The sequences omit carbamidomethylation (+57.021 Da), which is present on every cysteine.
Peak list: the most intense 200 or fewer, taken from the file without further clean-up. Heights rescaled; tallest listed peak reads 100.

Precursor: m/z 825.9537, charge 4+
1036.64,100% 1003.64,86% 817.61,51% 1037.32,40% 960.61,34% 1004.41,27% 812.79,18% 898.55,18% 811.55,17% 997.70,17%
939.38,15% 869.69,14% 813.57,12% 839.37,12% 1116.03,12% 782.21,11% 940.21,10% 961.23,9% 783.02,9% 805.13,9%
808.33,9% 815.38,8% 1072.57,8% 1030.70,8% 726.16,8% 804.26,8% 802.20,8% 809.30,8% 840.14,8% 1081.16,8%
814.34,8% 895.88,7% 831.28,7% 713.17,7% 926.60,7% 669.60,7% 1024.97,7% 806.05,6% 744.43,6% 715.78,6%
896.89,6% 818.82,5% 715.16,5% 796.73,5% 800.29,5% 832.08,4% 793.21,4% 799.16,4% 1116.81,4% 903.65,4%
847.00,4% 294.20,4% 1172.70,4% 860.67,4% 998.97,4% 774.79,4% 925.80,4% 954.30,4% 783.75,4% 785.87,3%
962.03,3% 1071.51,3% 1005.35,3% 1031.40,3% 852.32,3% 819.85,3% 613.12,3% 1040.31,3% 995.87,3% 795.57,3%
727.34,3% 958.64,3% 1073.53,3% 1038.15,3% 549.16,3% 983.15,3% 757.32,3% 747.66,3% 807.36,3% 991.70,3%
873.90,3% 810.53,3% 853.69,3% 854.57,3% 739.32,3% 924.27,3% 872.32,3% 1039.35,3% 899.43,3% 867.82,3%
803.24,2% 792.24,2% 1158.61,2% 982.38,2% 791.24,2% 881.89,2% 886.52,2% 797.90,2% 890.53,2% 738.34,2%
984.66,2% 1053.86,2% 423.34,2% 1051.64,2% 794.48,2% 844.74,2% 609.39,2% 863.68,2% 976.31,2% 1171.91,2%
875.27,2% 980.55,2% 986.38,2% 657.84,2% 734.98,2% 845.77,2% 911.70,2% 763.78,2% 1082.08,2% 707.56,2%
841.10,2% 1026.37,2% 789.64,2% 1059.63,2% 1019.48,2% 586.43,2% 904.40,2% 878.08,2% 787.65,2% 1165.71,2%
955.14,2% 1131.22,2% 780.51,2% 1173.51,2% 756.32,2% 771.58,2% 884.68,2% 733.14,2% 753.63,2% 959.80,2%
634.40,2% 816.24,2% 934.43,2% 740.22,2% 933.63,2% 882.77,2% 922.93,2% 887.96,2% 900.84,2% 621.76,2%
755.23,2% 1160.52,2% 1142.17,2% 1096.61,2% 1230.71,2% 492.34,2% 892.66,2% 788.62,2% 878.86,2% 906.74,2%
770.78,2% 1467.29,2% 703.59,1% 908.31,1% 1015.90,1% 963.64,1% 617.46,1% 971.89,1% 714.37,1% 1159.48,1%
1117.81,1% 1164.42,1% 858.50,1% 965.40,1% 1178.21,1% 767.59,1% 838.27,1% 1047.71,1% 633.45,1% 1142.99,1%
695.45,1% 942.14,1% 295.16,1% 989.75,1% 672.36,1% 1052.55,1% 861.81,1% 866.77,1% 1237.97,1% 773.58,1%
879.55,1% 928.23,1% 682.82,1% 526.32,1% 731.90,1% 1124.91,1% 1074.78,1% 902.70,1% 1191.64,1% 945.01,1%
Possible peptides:
1) GHVEWSDFLSHESLLLLLQLRPQNSLLR (0.99)
Modifications: none
Molecular formula: C150H238N42O42
Monoisotopic mass: 3299.7779 Da
Source protein: PHD finger protein 24 (Phf24, Q80TL4)
Residues: 261-288
Protein's organism: Mus musculus
Neutral mass: 3299.786 Da
Ions assigned:
294.20 → b3
423.34 → b4
609.39 → b5
726.16 → y12^2
782.21 → y20^3 or y13^2
811.55 → b7
812.79 → b14^2
839.37 → y14^2
869.69 → b15^2
898.55 → y23^3
939.38 → y16^2
960.61 → y24^3
1003.64 → y17^2
1036.64 → y26^3
1071.51 → b9
1072.57 → y18^2
1116.03 → y19^2
1158.61 → b10
1159.48 → b10 isotope

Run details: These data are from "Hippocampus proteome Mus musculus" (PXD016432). The material is from Mus musculus. Digest: trypsin. The mass spectrometer used was Orbitrap Fusion ETD, with CID as the fragmentation method. Expect fragment mass errors of up to 0.5 m/z.